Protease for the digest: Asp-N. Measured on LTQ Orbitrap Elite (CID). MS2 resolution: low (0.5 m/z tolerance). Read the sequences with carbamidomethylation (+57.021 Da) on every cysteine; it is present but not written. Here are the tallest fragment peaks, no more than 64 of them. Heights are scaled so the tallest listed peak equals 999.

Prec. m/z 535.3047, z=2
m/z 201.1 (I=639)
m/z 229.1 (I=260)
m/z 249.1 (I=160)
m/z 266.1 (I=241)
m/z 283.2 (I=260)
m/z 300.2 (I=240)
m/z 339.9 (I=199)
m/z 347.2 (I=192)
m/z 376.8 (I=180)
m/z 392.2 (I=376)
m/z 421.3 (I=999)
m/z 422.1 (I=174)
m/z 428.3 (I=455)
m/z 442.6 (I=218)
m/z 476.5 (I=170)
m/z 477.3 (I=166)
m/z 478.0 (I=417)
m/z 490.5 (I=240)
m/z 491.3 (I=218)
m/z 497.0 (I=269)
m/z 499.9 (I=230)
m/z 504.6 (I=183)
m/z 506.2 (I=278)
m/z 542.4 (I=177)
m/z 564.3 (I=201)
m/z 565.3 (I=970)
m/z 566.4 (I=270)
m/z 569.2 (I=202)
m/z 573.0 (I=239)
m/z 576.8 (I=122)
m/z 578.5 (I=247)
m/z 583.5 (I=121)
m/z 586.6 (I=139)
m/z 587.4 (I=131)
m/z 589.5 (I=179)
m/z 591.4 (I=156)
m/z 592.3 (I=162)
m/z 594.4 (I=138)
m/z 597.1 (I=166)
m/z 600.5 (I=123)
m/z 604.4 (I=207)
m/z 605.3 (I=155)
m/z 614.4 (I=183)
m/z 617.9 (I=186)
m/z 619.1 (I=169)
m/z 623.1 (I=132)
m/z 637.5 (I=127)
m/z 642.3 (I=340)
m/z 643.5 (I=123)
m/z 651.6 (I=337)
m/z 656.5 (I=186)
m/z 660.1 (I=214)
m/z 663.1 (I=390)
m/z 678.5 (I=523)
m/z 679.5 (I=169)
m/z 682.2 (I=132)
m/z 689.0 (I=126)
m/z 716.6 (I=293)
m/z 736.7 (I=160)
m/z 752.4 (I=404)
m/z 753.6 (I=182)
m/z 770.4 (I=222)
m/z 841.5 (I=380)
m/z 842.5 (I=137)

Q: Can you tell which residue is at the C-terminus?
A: That is alanine (A).

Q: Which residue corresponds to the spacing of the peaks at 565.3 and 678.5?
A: Observed 113.2, residue mass 113.1, matched to leucine or isoleucine (L/I).

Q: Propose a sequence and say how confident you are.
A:
#1 DIYLHKPLA	99%

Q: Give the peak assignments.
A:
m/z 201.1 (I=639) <a2>
m/z 229.1 (I=260) <b2>
m/z 249.1 (I=160) <n/a>
m/z 266.1 (I=241) <n/a>
m/z 283.2 (I=260) <y5^2 or y3-NH3>
m/z 300.2 (I=240) <y3>
m/z 339.9 (I=199) <y6^2>
m/z 347.2 (I=192) <n/a>
m/z 376.8 (I=180) <n/a>
m/z 392.2 (I=376) <b3>
m/z 421.3 (I=999) <y7^2>
m/z 422.1 (I=174) <n/a>
m/z 428.3 (I=455) <y4>
m/z 442.6 (I=218) <n/a>
m/z 476.5 (I=170) <n/a>
m/z 477.3 (I=166) <n/a>
m/z 478.0 (I=417) <y8^2>
m/z 490.5 (I=240) <n/a>
m/z 491.3 (I=218) <n/a>
m/z 497.0 (I=269) <n/a>
m/z 499.9 (I=230) <n/a>
m/z 504.6 (I=183) <n/a>
m/z 506.2 (I=278) <n/a>
m/z 542.4 (I=177) <n/a>
m/z 564.3 (I=201) <n/a>
m/z 565.3 (I=970) <y5>
m/z 566.4 (I=270) <y5 isotope>
m/z 569.2 (I=202) <n/a>
m/z 573.0 (I=239) <n/a>
m/z 576.8 (I=122) <n/a>
m/z 578.5 (I=247) <n/a>
m/z 583.5 (I=121) <n/a>
m/z 586.6 (I=139) <n/a>
m/z 587.4 (I=131) <n/a>
m/z 589.5 (I=179) <n/a>
m/z 591.4 (I=156) <n/a>
m/z 592.3 (I=162) <n/a>
m/z 594.4 (I=138) <n/a>
m/z 597.1 (I=166) <n/a>
m/z 600.5 (I=123) <n/a>
m/z 604.4 (I=207) <n/a>
m/z 605.3 (I=155) <n/a>
m/z 614.4 (I=183) <n/a>
m/z 617.9 (I=186) <n/a>
m/z 619.1 (I=169) <n/a>
m/z 623.1 (I=132) <n/a>
m/z 637.5 (I=127) <n/a>
m/z 642.3 (I=340) <b5>
m/z 643.5 (I=123) <b5 isotope>
m/z 651.6 (I=337) <n/a>
m/z 656.5 (I=186) <n/a>
m/z 660.1 (I=214) <n/a>
m/z 663.1 (I=390) <n/a>
m/z 678.5 (I=523) <y6>
m/z 679.5 (I=169) <y6 isotope>
m/z 682.2 (I=132) <n/a>
m/z 689.0 (I=126) <n/a>
m/z 716.6 (I=293) <n/a>
m/z 736.7 (I=160) <n/a>
m/z 752.4 (I=404) <b6-H2O>
m/z 753.6 (I=182) <b6-H2O isotope>
m/z 770.4 (I=222) <b6>
m/z 841.5 (I=380) <y7>
m/z 842.5 (I=137) <y7 isotope>

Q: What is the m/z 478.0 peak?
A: At m/z 478.0 the ion is y8^2, which denotes the last 8 residues (IYLHKPLA), charge 2+.

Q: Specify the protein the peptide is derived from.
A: Tripeptidyl-peptidase 2 homolog (tpp2, Q9UT05), residues 223 to 231.

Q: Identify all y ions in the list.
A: y3, y4, y5, y6, y7 and y8.

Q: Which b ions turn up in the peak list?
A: b2, b3, b5 and b6.